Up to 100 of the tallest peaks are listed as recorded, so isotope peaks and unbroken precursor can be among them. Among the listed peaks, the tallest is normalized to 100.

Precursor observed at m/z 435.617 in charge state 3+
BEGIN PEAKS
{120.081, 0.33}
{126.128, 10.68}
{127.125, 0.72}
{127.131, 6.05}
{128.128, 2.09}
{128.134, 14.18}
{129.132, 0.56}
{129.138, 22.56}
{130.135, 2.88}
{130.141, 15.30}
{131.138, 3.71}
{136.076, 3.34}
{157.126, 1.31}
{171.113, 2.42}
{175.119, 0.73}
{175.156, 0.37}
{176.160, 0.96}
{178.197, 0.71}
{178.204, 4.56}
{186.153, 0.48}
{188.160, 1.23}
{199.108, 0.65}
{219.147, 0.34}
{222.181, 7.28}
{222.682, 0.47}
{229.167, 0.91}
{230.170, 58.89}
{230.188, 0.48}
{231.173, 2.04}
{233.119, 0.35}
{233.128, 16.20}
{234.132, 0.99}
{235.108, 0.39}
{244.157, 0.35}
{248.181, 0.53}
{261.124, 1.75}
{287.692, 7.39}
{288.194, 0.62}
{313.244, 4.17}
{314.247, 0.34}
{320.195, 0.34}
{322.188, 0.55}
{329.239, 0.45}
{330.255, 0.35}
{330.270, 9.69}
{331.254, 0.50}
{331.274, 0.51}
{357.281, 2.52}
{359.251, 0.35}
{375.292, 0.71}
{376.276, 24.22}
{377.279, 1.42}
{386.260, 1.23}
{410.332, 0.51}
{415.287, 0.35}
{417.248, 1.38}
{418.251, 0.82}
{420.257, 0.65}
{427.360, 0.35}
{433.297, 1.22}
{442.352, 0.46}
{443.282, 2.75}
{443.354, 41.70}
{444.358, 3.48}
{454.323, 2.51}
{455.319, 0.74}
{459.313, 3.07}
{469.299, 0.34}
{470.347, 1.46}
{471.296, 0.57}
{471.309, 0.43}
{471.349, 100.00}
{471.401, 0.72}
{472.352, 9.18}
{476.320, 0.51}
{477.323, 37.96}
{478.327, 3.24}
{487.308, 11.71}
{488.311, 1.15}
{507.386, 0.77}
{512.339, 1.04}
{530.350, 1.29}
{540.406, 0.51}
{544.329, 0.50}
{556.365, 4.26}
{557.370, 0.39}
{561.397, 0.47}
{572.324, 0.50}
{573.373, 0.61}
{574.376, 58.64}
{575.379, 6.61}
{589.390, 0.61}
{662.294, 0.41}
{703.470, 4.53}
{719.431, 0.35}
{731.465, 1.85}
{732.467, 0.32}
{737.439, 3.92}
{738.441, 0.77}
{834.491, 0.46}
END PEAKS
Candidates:
1. K(tmt)IPYPTK(tmt) (confidence 0.55)
2. (tmt)-KIPYPTK(tmt) (confidence 0.30)
Positional isomers that this scan does not fully resolve.
Organism: Mus musculus
Assigned peaks for the leading candidate: 126.13 is reporter ion, 127.13 is reporter ion, 127.13 is reporter ion, 128.13 is reporter ion, 128.13 is reporter ion, 129.13 is reporter ion, 129.14 is reporter ion, 130.14 is reporter ion, 130.14 is reporter ion, 131.14 is reporter ion, 136.08 is imm Y, 171.11 is int. PT-CO, 199.11 is int. PT, 230.17 is whole tag, 231.17 is whole tag iso1, 233.13 is int. PY-CO, 234.13 is int. PY-CO iso1, 261.12 is int. PY, 287.69 is y3(2+), 288.19 is y3(2+) iso1, 330.27 is a1, 331.27 is a1 iso1, 359.25 is y1-NH3, 376.28 is y1, 377.28 is y1 iso1, 443.35 is a2, 444.36 is a2 iso1, 454.32 is b2-NH3, 459.31 is y2-H2O, 471.35 is b2, 472.35 is b2 iso1, 477.32 is y2, 478.33 is y2 iso1, 540.41 is a3, 556.37 is y3-H2O, 557.37 is y3-H2O iso1, 574.38 is y3, 575.38 is y3 iso1, 703.47 is a4, 719.43 is y4-H2O, 731.47 is b4, 732.47 is b4 iso1, 737.44 is y4, 738.44 is y4 iso1, 834.49 is y5

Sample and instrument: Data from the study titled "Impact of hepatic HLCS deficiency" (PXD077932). Taxonomy: Mus musculus. Conditions of this sample: run type: fraction series; material: liver; genotype: Hlcs floxed; time: 24 h fasted; tmt mix: eGFP-injected control and iCre-injected Hlcs liver knockout; fraction: 9. enzyme=trypsin. Fragmentation: HCD; instrument: Orbitrap Fusion Lumos.